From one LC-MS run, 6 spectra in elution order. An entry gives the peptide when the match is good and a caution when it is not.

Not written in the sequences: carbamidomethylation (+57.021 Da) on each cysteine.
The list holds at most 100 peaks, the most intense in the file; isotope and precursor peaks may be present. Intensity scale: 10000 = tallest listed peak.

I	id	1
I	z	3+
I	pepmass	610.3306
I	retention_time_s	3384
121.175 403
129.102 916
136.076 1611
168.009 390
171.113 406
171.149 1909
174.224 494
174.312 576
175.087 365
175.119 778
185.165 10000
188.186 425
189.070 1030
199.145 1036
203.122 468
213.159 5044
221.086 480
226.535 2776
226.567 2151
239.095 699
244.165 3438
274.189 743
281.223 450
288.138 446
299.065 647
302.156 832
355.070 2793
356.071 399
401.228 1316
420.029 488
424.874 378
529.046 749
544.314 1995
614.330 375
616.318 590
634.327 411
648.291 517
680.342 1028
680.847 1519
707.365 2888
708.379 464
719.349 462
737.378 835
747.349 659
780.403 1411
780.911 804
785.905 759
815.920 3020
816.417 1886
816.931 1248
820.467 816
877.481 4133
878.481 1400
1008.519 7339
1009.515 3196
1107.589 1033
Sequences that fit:
#1 VVASLGASDIDERLEVR [90%]
Monoisotopic mass: 1827.9690 Da
Order not fixed by the main ion series: S4-L5, G6-A7, S8-D11, E12-E15
Fragment matches:
a2: 171.149
y1: 175.119
b2: 199.145
y2: 274.189
y6++: 401.228
y10++: 616.318
y12++: 680.342
y12++ iso1: 680.847
y14++: 780.403
y14++ iso1: 780.911
y15++: 815.920
y15++ iso1: 816.417

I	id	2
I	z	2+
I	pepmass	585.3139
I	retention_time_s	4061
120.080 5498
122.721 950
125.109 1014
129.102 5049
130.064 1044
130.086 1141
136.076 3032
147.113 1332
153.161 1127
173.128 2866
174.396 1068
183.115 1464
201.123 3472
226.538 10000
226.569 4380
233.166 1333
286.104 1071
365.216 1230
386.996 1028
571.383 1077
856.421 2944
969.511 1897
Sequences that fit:
#1 LSIDYVNFAK [90%]
Monoisotopic mass: 1168.6128 Da
Order not fixed by the main ion series: L1-S2, D4-N7, F8-A9
Fragment matches:
immonium F: 120.080
y1-H2O: 129.102
y1-NH3: 130.086
immonium Y: 136.076
y1: 147.113
a2: 173.128
b2-H2O: 183.115
b2: 201.123
y3: 365.216
y7: 856.421
y8: 969.511

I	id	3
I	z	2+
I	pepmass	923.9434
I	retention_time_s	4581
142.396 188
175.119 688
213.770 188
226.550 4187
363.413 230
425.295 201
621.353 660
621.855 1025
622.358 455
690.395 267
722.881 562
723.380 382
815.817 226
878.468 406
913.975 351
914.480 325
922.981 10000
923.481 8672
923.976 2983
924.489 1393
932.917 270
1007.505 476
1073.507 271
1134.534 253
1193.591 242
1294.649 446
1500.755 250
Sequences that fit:
#1 GYGFQTWETSPAYAIR [90%]
Monoisotopic mass: 1845.8686 Da
Order not fixed by the main ion series: G1-Q5, T9-S10, P11-I15
Fragment matches:
y1: 175.119
y6: 690.395
y8: 878.468
y9: 1007.505
y10: 1193.591
y11: 1294.649

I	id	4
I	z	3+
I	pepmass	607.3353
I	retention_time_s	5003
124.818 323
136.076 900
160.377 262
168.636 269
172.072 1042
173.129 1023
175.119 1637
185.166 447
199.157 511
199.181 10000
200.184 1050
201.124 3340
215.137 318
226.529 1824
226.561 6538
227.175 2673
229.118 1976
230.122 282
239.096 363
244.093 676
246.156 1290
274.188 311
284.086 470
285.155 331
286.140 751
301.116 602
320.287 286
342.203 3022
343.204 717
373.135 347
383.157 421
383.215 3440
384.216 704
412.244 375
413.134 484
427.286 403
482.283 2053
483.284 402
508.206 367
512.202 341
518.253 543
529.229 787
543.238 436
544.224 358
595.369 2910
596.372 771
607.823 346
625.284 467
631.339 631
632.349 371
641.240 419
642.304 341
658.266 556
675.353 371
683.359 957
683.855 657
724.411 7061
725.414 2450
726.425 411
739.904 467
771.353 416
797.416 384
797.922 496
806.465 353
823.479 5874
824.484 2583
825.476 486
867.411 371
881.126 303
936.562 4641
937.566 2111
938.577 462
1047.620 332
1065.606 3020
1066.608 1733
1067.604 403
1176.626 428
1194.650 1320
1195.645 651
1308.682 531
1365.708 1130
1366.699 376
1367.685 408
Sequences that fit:
#1 LLDLGNEELVELVHAR [99%]
Monoisotopic mass: 1818.9840 Da
Order not fixed by the main ion series: none
Fragment matches:
int GN: 172.072
y1: 175.119
a2: 199.181
a2 iso1: 200.184
int LD-CO: 201.124
b2: 227.175
int LD: 229.118
int LD iso1: 230.122
int NE: 244.093
y2: 246.156
int LGN: 285.155
int DLG: 286.140
int GNE: 301.116
b3: 342.203
b3 iso1: 343.204
int NEE: 373.135
y3: 383.215
y3 iso1: 384.216
y7++: 412.244
y4: 482.283
y4 iso1: 483.284
y5: 595.369
y5 iso1: 596.372
y12++: 683.359
y12++ iso1: 683.855
y6: 724.411
y6 iso1: 725.414
y13++: 739.904
y14++: 797.416
y14++ iso1: 797.922
y7: 823.479
y7 iso1: 824.484
b8-NH3: 867.411
y8: 936.562
y8 iso1: 937.566
y8 iso2: 938.577
y9: 1065.606
y9 iso1: 1066.608
y9 iso2: 1067.604
y10: 1194.650
y10 iso1: 1195.645
y11: 1308.682
y12: 1365.708

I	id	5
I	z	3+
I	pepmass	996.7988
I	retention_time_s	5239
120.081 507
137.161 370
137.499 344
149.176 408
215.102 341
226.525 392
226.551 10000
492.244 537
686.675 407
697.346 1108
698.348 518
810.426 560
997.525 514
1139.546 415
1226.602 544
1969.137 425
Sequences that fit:
#1 VDFKYNEELTQTFM(+15.99)SSNQIGGFFNR [60%]
#2 something unlisted [40%]
Fragment matches:
immonium F: 120.081
b2: 215.102
y6: 697.346
y6 iso1: 698.348
y7: 810.426
y10: 1139.546
y11: 1226.602

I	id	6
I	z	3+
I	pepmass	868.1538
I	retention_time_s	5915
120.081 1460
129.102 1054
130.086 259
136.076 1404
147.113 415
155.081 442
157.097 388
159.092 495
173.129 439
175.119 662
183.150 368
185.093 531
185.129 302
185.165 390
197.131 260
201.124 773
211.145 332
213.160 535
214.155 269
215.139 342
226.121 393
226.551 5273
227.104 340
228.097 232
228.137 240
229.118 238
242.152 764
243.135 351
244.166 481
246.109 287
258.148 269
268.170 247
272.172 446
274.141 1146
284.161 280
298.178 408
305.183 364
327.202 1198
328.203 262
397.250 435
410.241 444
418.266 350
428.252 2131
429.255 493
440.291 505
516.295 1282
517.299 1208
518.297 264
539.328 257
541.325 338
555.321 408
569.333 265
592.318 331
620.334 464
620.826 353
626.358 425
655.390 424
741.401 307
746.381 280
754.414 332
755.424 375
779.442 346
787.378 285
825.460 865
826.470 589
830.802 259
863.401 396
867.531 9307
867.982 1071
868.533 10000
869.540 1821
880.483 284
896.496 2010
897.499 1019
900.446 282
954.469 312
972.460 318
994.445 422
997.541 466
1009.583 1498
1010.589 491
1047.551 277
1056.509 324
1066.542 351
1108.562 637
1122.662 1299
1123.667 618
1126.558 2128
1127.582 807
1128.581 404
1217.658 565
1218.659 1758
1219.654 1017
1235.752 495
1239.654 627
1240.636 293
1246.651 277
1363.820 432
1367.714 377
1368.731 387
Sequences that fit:
#1 LPSVLAATDEEIQLLLAAQAHIGTK [99%]
Monoisotopic mass: 2601.4378 Da
Order not fixed by the main ion series: L1-P2, L5-E10, G23-T24
Fragment matches:
y1-H2O: 129.102
y1-NH3: 130.086
y1: 147.113
a2: 183.150
y4-NH3++: 201.124
b2: 211.145
int PSV: 284.161
b3: 298.178
y3: 305.183
b4: 397.250
y4: 418.266
y5: 555.321
y6: 626.358
y7: 754.414
y8: 825.460
y8 iso1: 826.470
y9: 896.496
y9 iso1: 897.499
b10: 997.541
y10: 1009.583
y10 iso1: 1010.589
b11-H2O: 1108.562
y11: 1122.662
y11 iso1: 1123.667
b11: 1126.558
y12: 1235.752
b12: 1239.654
y13: 1363.820
b13: 1367.714

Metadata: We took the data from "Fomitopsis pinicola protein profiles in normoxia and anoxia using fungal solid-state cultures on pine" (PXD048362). This one is from Fomitopsis pinicola. Shotgun proteomics compared the brown-rot fungus Fomitopsis pinicola grown in solid-state culture on pine wood under normoxia (air) and anoxia (nitrogen). The aim was to characterise the molecular changes, including wood-degrading enzymes, induced by each atmosphere. Digestion: trypsin. Instrument for these spectra: Orbitrap Exploris 480.